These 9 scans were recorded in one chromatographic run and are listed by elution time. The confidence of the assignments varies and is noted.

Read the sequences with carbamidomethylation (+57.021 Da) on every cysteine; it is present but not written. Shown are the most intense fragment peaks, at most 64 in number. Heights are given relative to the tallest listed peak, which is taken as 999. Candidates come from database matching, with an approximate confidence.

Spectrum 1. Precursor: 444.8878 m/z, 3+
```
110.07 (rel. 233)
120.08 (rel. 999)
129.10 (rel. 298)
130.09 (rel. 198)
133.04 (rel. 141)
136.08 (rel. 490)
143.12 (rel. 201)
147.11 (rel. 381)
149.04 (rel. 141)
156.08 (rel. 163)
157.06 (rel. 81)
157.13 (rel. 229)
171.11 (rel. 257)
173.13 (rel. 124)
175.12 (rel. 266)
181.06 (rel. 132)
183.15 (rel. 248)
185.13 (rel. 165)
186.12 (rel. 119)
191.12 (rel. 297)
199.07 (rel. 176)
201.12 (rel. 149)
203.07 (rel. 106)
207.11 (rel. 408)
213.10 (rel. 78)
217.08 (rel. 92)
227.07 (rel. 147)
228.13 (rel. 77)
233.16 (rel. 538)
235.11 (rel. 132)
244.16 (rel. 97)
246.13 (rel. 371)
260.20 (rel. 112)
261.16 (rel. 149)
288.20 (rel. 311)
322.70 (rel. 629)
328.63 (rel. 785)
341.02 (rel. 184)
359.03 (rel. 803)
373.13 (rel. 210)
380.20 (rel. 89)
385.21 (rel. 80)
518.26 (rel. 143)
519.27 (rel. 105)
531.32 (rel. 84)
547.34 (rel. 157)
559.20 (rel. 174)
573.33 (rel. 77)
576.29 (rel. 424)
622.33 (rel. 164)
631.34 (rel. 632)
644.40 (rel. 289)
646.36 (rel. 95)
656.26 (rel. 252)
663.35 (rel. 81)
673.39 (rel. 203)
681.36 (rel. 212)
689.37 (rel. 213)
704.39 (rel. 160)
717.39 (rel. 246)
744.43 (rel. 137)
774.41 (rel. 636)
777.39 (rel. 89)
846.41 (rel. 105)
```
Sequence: CINVSHSFVNR
Probability: 55%
Peak labels:
110.07 → H immonium
120.08 → F immonium
133.04 → a1
175.12 → y1
246.13 → a2
380.20 → y6++
622.33 → y5
846.41 → y7

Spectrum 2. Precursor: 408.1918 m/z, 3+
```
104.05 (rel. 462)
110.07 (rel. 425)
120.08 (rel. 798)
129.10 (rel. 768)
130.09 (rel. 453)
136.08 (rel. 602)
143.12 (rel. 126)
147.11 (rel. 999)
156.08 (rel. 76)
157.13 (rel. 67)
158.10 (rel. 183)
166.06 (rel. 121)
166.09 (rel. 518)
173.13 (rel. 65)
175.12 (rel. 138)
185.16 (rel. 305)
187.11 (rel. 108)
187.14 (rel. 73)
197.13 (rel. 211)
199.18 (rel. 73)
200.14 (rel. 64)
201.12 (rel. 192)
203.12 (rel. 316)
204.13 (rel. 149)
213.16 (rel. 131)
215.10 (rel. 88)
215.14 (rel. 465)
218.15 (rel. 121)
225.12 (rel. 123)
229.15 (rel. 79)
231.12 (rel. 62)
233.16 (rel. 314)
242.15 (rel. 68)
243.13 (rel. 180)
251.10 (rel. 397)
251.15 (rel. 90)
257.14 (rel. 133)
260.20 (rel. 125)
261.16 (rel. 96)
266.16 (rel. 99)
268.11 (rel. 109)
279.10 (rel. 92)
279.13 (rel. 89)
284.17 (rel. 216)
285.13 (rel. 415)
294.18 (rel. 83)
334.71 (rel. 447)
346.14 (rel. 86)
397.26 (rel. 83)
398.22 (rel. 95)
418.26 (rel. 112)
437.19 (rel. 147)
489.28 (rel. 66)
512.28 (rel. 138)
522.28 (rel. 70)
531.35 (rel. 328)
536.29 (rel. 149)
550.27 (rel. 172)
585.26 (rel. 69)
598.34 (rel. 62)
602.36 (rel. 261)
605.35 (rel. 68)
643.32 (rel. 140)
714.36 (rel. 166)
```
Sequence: MVDYAMDIHK
Probability: 99%
Modifications: none
Formula: C53H83N13O16S2
Share of listed intensity explained: 37%
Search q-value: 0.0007
Peak labels:
104.05 → M immonium
110.07 → H immonium
129.10 → y1-H2O
130.09 → y1-NH3
136.08 → Y immonium
147.11 → y1
203.12 → a2
231.12 → b2
266.16 → y2-H2O
284.17 → y2
346.14 → b3
397.26 → y3
512.28 → y4
643.32 → y5
714.36 → y6

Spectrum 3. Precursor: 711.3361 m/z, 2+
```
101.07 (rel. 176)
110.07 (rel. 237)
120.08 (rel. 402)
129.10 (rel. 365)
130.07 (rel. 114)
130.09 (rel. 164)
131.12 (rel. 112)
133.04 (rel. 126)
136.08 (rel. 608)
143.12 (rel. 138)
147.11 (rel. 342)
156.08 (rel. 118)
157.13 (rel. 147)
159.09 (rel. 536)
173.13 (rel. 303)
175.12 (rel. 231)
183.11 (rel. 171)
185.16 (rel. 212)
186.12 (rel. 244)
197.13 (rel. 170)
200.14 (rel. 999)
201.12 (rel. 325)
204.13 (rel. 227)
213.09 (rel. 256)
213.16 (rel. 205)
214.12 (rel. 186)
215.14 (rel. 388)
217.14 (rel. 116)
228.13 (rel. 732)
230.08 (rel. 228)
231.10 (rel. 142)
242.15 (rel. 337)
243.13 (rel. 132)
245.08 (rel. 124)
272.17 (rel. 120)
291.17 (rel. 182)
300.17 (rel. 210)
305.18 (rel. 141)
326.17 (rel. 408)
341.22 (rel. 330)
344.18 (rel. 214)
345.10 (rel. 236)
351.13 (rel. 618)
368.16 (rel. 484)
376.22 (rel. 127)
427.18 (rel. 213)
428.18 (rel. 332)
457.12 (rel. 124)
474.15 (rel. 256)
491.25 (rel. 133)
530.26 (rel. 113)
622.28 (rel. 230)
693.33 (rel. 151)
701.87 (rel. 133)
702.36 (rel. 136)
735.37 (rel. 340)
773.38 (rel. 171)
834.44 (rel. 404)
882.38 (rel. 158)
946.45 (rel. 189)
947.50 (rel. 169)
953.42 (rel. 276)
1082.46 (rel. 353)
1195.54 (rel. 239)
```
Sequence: DNDEIVLMDATGK with an M+1 precursor
Probability: 99%
Modifications: none
Formula: C58H97N15O24S
Share of listed intensity explained: 22%
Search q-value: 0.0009
Peak labels:
129.10 → y1-H2O
130.09 → y1-NH3
147.11 → y1
186.12 → y2-H2O
204.13 → y2
230.08 → b2
305.18 → y3
345.10 → b3
376.22 → y4
457.12 → b4-NH3
474.15 → b4
491.25 → y5
622.28 → y6
735.37 → y7
834.44 → y8

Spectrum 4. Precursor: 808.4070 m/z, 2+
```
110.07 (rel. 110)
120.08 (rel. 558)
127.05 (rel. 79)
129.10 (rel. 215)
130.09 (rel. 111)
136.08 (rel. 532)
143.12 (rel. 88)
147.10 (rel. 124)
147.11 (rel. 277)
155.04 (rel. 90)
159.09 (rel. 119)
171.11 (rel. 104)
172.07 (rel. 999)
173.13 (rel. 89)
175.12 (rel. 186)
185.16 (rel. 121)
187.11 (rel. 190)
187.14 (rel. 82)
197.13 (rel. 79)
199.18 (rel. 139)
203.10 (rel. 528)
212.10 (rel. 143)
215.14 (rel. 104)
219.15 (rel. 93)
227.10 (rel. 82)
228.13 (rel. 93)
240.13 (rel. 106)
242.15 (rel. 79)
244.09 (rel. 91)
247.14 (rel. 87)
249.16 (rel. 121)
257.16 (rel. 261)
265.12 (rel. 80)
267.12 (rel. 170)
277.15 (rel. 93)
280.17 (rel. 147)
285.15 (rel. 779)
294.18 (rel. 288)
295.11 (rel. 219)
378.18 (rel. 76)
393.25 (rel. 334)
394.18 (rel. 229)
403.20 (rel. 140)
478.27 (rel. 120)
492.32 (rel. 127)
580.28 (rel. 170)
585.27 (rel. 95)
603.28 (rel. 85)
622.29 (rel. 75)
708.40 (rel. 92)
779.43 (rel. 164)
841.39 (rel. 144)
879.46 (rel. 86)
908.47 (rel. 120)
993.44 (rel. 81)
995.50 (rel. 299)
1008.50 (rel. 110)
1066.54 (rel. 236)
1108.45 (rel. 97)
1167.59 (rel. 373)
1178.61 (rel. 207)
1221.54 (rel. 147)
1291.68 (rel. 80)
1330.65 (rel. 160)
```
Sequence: GNLYTASEATDVVFK with an M+1 precursor
Probability: 99%
Modifications: none
Formula: C72H111N17O25
Share of listed intensity explained: 55%
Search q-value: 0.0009
Peak labels:
120.08 → F immonium
129.10 → y1-H2O
130.09 → y1-NH3
136.08 → Y immonium
147.11 → y1
155.04 → b2-NH3
172.07 → b2
219.15 → internal VF-CO
228.13 → internal NL
247.14 → internal VF
257.16 → a3
265.12 → internal YT
277.15 → y2-NH3
285.15 → b3
294.18 → y2
393.25 → y3
492.32 → y4
603.28 → b6-NH3
779.43 → y7
908.47 → y8
995.50 → y9
1066.54 → y10
1167.59 → y11
1330.65 → y12

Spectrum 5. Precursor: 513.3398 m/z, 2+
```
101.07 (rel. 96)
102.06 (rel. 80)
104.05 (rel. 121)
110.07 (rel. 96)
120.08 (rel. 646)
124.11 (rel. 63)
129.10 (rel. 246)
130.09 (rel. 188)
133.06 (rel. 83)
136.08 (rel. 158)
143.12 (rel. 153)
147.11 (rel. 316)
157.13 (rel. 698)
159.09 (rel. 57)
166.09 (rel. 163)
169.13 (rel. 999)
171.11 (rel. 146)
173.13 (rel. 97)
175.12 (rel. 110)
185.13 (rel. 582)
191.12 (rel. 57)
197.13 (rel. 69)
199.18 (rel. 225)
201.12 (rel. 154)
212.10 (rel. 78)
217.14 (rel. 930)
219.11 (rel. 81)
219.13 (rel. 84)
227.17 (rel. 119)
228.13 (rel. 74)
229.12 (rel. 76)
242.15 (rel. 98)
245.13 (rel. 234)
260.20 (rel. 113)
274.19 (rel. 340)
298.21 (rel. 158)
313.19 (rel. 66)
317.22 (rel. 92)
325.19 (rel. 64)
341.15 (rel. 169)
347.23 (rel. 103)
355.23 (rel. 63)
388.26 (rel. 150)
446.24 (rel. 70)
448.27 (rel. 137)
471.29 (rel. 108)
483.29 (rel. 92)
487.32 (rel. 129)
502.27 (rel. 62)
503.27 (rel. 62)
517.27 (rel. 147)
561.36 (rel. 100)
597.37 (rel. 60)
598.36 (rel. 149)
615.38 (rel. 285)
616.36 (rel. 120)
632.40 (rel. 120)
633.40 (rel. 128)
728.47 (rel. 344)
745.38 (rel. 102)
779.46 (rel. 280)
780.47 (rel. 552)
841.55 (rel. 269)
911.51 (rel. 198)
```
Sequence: ALLLQVAGLK
Probability: 99%
Modifications: none
Formula: C48H88N12O12
Share of listed intensity explained: 33%
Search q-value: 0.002
Peak labels:
101.07 → Q immonium
129.10 → y1-H2O
130.09 → y1-NH3
147.11 → y1
157.13 → a2
185.13 → b2
228.13 → internal VAG
242.15 → internal AGL
260.20 → y2
298.21 → b3
317.22 → y3
355.23 → internal LLQ
388.26 → y4
487.32 → y5
598.36 → y6-NH3
615.38 → y6
728.47 → y7
841.55 → y8

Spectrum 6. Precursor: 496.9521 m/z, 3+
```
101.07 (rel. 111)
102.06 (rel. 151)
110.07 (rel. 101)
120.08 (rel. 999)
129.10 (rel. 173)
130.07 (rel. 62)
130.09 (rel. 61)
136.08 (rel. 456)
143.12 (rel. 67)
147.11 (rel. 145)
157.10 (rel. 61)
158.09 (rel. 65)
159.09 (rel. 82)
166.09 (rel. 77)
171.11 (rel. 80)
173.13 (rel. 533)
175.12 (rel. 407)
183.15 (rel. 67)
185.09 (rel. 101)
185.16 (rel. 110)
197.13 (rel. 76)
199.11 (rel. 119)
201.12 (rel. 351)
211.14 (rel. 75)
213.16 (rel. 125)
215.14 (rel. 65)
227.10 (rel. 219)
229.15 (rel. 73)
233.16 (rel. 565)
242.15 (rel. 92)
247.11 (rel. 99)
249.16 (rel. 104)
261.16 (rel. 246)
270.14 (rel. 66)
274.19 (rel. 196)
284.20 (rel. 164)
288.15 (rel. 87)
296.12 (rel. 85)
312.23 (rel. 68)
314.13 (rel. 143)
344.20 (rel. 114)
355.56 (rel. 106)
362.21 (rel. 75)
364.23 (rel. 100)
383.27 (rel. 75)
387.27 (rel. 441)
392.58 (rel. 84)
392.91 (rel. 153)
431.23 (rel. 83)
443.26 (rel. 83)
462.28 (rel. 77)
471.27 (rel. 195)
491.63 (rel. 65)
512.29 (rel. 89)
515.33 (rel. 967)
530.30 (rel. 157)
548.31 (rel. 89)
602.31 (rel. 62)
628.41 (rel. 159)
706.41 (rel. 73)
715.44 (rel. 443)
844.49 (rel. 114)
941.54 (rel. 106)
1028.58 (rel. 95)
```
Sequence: FLTVSPESIQLVR
Probability: 99%
Modifications: none
Formula: C68H113N17O20
Share of listed intensity explained: 73%
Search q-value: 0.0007
Peak labels:
101.07 → Q immonium
102.06 → E immonium
120.08 → F immonium
157.10 → internal SP-CO
158.09 → y1-NH3
173.13 → internal TV-CO
175.12 → y1
185.09 → internal SP
185.16 → internal LV-CO
197.13 → internal LT-H2O
199.11 → internal PE-CO
201.12 → internal TV
213.16 → internal LV
215.14 → internal LT
227.10 → internal PE
233.16 → a2
242.15 → internal IQ
261.16 → b2
270.14 → internal TVS-H2O
274.19 → y2
288.15 → internal TVS
296.12 → internal SPE-H2O
314.13 → internal SPE
344.20 → b3-H2O
362.21 → b3
387.27 → y3
443.26 → b4-H2O
471.27 → y8++
515.33 → y4
530.30 → b5-H2O
548.31 → b5
628.41 → y5
715.44 → y6
844.49 → y7
941.54 → y8
1028.58 → y9

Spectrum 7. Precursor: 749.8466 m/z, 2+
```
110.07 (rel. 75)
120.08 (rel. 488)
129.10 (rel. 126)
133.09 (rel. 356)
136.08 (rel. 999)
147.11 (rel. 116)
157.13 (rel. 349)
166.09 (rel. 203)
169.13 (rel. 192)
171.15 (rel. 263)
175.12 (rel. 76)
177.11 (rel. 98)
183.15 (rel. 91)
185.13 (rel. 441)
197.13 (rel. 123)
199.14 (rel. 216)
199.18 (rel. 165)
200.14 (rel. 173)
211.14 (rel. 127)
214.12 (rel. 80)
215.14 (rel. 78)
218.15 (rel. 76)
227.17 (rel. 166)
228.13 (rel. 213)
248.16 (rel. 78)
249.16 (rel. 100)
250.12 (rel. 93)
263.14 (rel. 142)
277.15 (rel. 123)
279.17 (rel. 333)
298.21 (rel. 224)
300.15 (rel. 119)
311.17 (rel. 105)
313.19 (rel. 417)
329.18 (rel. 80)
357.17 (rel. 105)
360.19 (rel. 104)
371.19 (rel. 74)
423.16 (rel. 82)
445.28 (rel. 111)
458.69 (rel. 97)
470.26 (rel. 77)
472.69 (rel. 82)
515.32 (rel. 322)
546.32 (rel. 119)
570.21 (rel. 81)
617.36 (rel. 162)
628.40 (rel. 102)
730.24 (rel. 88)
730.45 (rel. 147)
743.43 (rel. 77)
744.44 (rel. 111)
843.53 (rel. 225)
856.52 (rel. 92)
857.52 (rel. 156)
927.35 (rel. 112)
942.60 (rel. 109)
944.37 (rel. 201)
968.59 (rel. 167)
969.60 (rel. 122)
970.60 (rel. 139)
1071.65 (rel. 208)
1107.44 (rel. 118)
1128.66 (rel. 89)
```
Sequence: ENSQECPVYLLF
Probability: 80%
Peak labels:
120.08 → F immonium
136.08 → Y immonium
166.09 → y1
279.17 → y2
360.19 → internal PVY
570.21 → b5-H2O
730.24 → b6-H2O
927.35 → b8-NH3
944.37 → b8
1107.44 → b9

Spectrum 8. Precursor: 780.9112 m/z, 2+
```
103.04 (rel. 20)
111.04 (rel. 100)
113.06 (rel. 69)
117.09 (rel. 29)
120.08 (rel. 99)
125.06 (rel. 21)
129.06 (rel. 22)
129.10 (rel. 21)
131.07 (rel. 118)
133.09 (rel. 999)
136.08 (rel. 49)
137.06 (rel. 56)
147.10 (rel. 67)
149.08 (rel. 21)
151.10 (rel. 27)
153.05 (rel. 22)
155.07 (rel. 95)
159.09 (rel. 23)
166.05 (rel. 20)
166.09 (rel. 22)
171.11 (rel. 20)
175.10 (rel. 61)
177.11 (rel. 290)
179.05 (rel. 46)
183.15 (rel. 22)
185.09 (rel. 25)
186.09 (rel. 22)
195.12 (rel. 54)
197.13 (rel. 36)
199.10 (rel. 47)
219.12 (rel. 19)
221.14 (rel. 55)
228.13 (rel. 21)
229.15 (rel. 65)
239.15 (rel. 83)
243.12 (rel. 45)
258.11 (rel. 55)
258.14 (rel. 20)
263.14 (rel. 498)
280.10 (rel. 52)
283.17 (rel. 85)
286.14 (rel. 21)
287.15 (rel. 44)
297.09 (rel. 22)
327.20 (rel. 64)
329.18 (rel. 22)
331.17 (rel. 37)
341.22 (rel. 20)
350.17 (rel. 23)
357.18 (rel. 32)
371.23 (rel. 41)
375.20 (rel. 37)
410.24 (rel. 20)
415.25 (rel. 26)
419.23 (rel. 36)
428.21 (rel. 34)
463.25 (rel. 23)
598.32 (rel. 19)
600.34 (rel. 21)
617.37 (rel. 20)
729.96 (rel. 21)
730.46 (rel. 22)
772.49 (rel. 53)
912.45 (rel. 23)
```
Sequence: AADVALGWSVALGSPF
Probability: 65%
Peak labels:
120.08 → F immonium
159.09 → W immonium
166.09 → y1
258.11 → b3
263.14 → y2
350.17 → y3
357.18 → b4
428.21 → b5
598.32 → b7

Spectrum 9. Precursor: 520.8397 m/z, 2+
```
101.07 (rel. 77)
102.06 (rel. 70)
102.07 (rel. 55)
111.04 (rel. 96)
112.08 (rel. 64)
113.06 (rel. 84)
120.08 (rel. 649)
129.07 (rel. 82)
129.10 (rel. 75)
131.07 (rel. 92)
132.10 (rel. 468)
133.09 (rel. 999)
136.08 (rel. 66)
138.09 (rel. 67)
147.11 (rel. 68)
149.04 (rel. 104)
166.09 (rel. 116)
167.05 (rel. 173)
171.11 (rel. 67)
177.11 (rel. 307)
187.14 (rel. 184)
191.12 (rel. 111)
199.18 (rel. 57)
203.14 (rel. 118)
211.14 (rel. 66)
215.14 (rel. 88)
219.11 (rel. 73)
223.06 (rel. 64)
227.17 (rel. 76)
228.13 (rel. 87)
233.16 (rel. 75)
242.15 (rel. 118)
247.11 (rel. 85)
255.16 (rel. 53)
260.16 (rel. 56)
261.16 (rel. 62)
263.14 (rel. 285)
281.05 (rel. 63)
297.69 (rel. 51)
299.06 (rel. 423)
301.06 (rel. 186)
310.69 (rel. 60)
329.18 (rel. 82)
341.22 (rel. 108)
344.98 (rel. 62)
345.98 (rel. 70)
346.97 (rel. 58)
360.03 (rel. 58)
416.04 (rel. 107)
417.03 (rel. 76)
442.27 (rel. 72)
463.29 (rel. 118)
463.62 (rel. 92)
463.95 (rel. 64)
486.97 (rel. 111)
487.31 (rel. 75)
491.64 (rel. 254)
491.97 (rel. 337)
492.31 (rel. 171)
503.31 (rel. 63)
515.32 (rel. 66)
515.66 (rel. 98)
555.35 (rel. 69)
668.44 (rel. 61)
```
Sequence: LLNTLLLQL
Probability: 85%
Modifications: none
Formula: C49H89N11O13
Share of listed intensity explained: 14%
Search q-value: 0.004
Peak labels:
101.07 → Q immonium
132.10 → y1
199.18 → a2
227.17 → b2
242.15 → y2-H2O
260.16 → y2
341.22 → b3
442.27 → b4
555.35 → b5
668.44 → b6

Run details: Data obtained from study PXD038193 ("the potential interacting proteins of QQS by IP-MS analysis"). The sample was obtained from Arabidopsis thaliana. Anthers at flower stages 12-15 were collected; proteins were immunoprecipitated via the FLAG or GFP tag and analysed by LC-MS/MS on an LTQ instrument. Cleavage enzyme: trypsin. Spectra were recorded on LTQ using HCD fragmentation.